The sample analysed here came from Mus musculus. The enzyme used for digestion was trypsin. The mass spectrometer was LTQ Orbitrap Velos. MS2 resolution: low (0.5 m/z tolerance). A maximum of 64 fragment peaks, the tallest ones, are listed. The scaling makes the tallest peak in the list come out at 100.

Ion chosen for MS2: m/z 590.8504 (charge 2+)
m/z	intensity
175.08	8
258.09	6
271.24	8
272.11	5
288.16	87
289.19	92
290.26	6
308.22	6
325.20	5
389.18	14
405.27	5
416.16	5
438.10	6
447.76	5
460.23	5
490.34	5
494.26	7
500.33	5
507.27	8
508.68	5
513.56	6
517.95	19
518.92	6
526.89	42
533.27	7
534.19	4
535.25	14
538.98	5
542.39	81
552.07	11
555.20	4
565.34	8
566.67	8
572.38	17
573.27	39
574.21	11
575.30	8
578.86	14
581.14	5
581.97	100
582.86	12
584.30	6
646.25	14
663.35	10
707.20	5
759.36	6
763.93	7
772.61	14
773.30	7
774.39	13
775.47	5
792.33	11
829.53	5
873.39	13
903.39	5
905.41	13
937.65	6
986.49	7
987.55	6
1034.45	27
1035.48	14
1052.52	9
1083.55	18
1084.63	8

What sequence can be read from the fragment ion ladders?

The uncharged mass of the precursor at m/z 590.8504 (2+) is 1179.686 Da.

Reading from the C-terminal end, the y series starts at water plus a proton (19.018):
y(n) 389.18: +370.16 = a gap of unknown composition
y(n) 646.25: +257.07 = a gap that could be A + W, or E + K/Q, or R + T
y(n) 759.36: +113.11 = L/I
y(n) 873.39: +114.03 = N
y(n) 986.49: +113.10 = L/I
y(n) 1083.55: +97.06 = P
Difference between MH+ and the last y ion: 97.14 = P

b-ion ladder, read starting at the N-terminus, from a single proton (1.007):
b(n) 308.22: +307.21 = a gap of unknown composition
b(n) 535.25: +227.03 = a gap that could be A + R, or K/Q + V, or L/I + N
b(n) 663.35: +128.10 = K/Q
b(n) 792.33: +128.98 = E
b(n) 905.41: +113.08 = L/I
b(n) 1034.45: +129.04 = E
From the last b ion up to MH+ less water: 128.23 = K/Q

The assignment is PPLNLKELEK, and calculation gives its mass as 1179.686 Da. Note that the steps do not separate L from I or K from Q.

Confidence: 99%
Peak assignments: 258.09 -> y2-H2O; 308.22 -> b3; 389.18 -> y3; 507.27 -> a5; 535.25 -> b5; 542.39 -> y9 2+; 581.97 -> prec-H2O 2+; 646.25 -> y5; 663.35 -> b6; 759.36 -> y6; 774.39 -> b7-H2O; 792.33 -> b7; 873.39 -> y7; 905.41 -> b8; 986.49 -> y8; 1034.45 -> b9; 1035.48 -> b9 isotope; 1083.55 -> y9; 1084.63 -> y9 isotope